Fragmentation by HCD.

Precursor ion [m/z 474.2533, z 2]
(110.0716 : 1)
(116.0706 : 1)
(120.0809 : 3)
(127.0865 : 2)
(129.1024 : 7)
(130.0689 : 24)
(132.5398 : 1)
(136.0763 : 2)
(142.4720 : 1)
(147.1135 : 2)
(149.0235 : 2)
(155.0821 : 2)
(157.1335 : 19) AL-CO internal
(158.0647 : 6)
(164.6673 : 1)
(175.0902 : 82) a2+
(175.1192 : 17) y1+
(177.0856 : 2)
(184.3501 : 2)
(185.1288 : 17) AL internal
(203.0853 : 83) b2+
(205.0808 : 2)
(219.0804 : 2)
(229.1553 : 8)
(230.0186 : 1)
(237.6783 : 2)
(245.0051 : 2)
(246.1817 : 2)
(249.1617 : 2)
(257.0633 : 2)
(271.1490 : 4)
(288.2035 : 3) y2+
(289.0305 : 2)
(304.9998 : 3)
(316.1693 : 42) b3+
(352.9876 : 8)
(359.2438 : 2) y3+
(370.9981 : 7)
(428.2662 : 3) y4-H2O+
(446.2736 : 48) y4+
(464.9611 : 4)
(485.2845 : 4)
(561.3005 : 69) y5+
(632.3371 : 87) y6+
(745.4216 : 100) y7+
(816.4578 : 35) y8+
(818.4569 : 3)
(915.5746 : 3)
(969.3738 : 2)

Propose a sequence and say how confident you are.
MALADSAIR
Assignment confidence: almost certain

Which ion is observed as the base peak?
The ion observed at m/z 745.4216 is y7+. It represents the last 7 residues (LADSAIR), charge 1+.